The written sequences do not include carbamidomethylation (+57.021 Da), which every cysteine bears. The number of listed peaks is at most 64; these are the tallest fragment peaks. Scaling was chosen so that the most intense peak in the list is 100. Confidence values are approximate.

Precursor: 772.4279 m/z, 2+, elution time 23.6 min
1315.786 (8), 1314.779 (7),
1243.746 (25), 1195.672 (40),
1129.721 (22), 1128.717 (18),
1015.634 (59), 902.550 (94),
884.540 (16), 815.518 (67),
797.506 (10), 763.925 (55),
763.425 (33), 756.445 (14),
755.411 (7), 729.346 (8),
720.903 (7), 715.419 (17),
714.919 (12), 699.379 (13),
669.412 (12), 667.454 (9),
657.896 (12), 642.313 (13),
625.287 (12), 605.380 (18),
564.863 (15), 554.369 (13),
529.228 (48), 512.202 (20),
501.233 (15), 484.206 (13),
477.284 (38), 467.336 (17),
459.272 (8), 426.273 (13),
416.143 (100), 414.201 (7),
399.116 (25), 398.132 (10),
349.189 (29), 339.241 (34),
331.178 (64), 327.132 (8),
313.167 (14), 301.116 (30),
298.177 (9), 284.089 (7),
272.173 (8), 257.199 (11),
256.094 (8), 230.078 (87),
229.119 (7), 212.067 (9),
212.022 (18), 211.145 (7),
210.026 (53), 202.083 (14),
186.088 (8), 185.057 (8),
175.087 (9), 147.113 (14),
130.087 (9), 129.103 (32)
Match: DNADLLSPLKKW[+15.9949]K [good, 90%]
Formula: C70H114N18O21
Mass error: +0.4 ppm
Species: Homo sapiens
Measured neutral mass: 1542.841 Da
Residues whose order the peaks leave open: P8-L9
Labelled peaks: y1-H2O = 129.103, y1-NH3 = 130.087, y1 = 147.113, internal NA = 186.088, a2 = 202.083, internal PL = 211.145, b2-H2O = 212.067, internal DL = 229.119, b2 = 230.078, internal KK = 257.199, b3-NH3 = 284.089, internal LSP = 298.177, b3 = 301.116, y2-H2O = 331.178, internal PLK = 339.241, y2 = 349.189, b4-H2O = 398.132, b4-NH3 = 399.116, internal NADL = 414.201, b4 = 416.143, internal SPLK = 426.273, y3-H2O = 459.272, internal PLKK = 467.336, y3 = 477.284, a5 = 501.233, b5-NH3 = 512.202, b5 = 529.228, y9 2+ = 564.863, y4 = 605.380, b6-NH3 = 625.287, b6 = 642.313, y11 2+ = 657.896, internal PLKKW[+15.9949] = 669.412, b12 2+ = 699.379, y12 2+ = 714.919, y12 2+ M+1 = 715.419, b7 = 729.346, prec-H2O 2+ = 763.425, prec-H2O 2+ M+1 = 763.925, y6 = 815.518, y7-H2O = 884.540, y7 = 902.550, y8 = 1015.634, y9 = 1128.717, y9 M+1 = 1129.721, b11 = 1195.672, y10 = 1243.746, y11 = 1314.779, y11 M+1 = 1315.786

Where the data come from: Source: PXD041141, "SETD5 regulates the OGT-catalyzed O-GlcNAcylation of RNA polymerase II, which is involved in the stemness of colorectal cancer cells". The biological source of the sample is Homo sapiens. Conditions of this sample: strain: HEK293T; material: cells, anti-FLAG immunoprecipitate (SETD5 gel band); genotype: Flag-SETD5 and OGT overexpression; treatment: Thiamet-G (OGA inhibitor); extract: anti-FLAG immunoprecipitation, in-gel tryptic digest. Enzyme: trypsin. Fragment spectra were generated by HCD and measured on Orbitrap Fusion Lumos.